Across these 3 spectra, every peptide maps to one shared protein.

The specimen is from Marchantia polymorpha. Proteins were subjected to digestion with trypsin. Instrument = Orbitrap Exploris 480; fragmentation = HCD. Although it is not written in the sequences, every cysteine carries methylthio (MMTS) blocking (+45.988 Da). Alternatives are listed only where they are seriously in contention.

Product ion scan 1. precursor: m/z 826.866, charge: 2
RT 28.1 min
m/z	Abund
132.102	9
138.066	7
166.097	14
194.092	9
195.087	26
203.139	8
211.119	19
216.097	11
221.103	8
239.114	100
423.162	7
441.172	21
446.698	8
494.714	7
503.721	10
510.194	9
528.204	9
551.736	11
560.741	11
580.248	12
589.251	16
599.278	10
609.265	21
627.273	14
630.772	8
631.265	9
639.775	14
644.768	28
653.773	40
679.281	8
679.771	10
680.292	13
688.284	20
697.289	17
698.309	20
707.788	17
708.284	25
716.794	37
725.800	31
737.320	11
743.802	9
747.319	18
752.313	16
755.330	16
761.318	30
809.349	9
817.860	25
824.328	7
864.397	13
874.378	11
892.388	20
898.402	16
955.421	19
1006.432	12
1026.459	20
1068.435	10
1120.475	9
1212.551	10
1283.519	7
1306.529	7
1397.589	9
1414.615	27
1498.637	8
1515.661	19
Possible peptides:
* HTSDSVAGHNNGESGAL 0.99
Matched peaks: 132.102 y1, 203.139 y2, 898.402 y9, 955.421 y10, 1026.459 y11, 1212.551 y13, 1414.615 y15, 1515.661 y16, 239.114 b2, 441.172 b4, 528.204 b5, 627.273 b6, 698.309 b7, 755.330 b8, 892.388 b9, 446.698 b9(2+), 1006.432 b10, 503.721 b10(2+), 1120.475 b11, 560.741 b11(2+), 589.251 b12(2+), 1306.529 b13, 653.773 b13(2+), 697.289 b14(2+), 725.800 b15(2+), 761.318 b16(2+), 1397.589 y15-NH3, 1498.637 y16-NH3, 221.103 b2-H2O, 423.162 b4-H2O, 510.194 b5-H2O, 609.265 b6-H2O, 737.320 b8-H2O, 874.378 b9-H2O, 494.714 b10-H2O(2+), 551.736 b11-H2O(2+), 580.248 b12-H2O(2+), 644.768 b13-H2O(2+), 688.284 b14-H2O(2+), 716.794 b15-H2O(2+), 752.313 b16-H2O(2+), 211.119 a2, 599.278 a6, 864.397 a9, 817.860 p-H2O(2+), 195.087 internal GH, 216.097 internal SGA

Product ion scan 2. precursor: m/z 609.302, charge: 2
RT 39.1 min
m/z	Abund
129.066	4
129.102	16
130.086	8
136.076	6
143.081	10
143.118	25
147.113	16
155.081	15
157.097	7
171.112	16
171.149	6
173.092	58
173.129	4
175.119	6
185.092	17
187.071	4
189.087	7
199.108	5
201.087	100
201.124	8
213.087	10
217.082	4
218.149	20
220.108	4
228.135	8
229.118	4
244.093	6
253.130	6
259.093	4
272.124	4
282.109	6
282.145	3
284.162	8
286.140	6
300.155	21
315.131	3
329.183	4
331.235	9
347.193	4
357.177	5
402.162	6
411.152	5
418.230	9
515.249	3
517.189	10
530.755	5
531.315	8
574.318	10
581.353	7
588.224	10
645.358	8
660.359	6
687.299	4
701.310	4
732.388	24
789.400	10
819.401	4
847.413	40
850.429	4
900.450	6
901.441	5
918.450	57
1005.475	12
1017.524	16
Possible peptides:
* AEVADSANEIAK 0.99
Matched peaks: 147.113 y1, 218.149 y2, 331.235 y3, 574.318 y5, 645.358 y6, 732.388 y7, 847.413 y8, 918.450 y9, 1017.524 y10, 201.087 b2, 300.155 b3, 129.102 y1-H2O, 130.086 y1-NH3, 201.124 y2-NH3, 282.145 b3-H2O, 173.092 a2, 143.118 internal VA-CO, 171.112 internal VA, 187.071 internal AD, 229.118 internal EV, 244.093 internal NE, 286.140 internal VAD, 315.131 internal ANE, 357.177 internal NEI, 402.162 internal SANE

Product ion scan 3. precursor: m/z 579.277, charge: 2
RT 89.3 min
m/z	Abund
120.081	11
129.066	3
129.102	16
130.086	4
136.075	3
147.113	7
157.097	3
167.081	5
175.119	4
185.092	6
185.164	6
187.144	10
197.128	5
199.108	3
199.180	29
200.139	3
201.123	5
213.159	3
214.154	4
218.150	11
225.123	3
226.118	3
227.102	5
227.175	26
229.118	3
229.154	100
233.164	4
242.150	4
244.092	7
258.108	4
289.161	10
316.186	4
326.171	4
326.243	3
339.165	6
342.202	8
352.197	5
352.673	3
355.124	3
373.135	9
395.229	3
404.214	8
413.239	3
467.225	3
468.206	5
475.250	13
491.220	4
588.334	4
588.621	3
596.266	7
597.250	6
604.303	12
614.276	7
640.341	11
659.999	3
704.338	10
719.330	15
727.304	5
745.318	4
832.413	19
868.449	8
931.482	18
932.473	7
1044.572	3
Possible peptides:
* QLNEEMPSPL 0.99
Matched peaks: 229.154 y2, 316.186 y3, 413.239 y4, 242.150 b2, 614.276 b5, 745.318 b6, 395.229 y4-H2O, 225.123 b2-NH3, 339.165 b3-NH3, 467.225 b4-H2O, 468.206 b4-NH3, 596.266 b5-H2O, 597.250 b5-NH3, 727.304 b6-H2O, 214.154 a2, 355.124 internal NEE-H2O, 373.135 internal NEE

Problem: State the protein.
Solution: Uncharacterized protein (AXG93_773s1860, A0A176WCI0).

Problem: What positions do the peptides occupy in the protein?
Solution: AEVADSANEIAK (51-62), QLNEEMPSPL (332-341), HTSDSVAGHNNGESGAL (380-396).

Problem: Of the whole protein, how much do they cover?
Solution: Of 400 residues, they cover 39 (10%).